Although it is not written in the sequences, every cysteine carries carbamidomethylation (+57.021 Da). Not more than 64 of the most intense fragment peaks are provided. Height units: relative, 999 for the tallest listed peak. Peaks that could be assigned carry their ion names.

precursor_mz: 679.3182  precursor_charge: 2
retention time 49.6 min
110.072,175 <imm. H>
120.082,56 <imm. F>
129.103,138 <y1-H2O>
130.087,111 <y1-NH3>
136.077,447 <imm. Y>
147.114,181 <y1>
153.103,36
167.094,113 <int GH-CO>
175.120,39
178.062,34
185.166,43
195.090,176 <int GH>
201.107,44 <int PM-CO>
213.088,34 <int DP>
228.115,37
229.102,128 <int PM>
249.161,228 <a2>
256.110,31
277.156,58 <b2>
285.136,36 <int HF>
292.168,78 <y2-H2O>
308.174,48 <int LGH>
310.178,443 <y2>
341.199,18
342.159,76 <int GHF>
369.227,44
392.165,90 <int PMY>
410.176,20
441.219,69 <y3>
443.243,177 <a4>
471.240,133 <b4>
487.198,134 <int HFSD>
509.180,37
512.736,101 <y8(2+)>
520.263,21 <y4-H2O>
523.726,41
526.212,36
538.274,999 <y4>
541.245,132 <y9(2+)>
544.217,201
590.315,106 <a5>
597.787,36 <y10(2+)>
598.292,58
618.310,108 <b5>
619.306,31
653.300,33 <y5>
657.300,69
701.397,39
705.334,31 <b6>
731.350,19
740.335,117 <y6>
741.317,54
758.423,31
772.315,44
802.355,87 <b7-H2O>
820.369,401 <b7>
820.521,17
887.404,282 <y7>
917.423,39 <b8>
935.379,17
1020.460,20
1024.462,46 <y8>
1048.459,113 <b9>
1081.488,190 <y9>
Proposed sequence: YLGHFSDPMYK
Conf.: probable, 90%
Other contenders: nothing close
Molecular formula: C64H88N14O17S
Precursor mass error: +3.4 ppm
Explained intensity: 86%
Protein match: Thrombospondin-2 (THBS2, P35442)
Position in protein: 667-677
Species: Homo sapiens
Observed mass: 1356.622 Da

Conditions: The sample analysed here came from Homo sapiens. Fragmentation technique: HCD.